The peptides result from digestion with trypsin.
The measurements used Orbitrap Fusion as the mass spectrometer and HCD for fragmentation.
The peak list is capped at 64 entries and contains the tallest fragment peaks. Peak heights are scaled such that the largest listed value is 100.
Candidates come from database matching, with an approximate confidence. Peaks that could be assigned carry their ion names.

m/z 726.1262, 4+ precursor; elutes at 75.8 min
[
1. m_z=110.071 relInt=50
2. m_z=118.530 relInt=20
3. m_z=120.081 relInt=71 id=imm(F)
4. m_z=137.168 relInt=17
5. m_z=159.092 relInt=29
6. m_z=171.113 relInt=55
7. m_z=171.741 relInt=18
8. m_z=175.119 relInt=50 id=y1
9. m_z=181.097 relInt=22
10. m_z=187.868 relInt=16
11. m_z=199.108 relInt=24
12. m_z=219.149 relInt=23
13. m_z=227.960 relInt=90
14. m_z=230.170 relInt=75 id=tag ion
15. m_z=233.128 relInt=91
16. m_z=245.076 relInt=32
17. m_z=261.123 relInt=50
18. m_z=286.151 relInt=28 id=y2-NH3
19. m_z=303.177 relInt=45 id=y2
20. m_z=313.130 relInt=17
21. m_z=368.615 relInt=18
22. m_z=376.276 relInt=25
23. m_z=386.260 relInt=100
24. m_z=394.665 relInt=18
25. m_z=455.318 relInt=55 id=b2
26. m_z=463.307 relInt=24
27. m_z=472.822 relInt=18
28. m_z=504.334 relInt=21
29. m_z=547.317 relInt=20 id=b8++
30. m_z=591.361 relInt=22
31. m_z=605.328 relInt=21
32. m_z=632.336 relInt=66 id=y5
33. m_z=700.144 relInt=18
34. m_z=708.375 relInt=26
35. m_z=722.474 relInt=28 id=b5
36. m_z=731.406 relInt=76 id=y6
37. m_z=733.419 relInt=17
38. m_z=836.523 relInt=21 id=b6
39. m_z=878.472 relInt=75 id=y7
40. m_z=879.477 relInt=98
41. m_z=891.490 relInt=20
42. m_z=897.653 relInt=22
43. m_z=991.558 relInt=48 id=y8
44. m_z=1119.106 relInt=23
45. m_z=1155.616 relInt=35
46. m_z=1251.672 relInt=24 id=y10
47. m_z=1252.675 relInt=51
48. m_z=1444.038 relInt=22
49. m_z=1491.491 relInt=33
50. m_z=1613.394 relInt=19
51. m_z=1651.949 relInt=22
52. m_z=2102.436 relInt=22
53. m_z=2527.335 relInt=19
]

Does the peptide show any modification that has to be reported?
Yes, it is modified: a TMT 6/10/11-plex tag on K2.

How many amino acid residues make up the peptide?
Residue count: 23.

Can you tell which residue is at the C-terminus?
Arginine, i.e. R.

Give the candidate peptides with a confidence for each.
PK(+229.16)PVANQEDEDPTPYLFVSLEQR (confidence 0.99)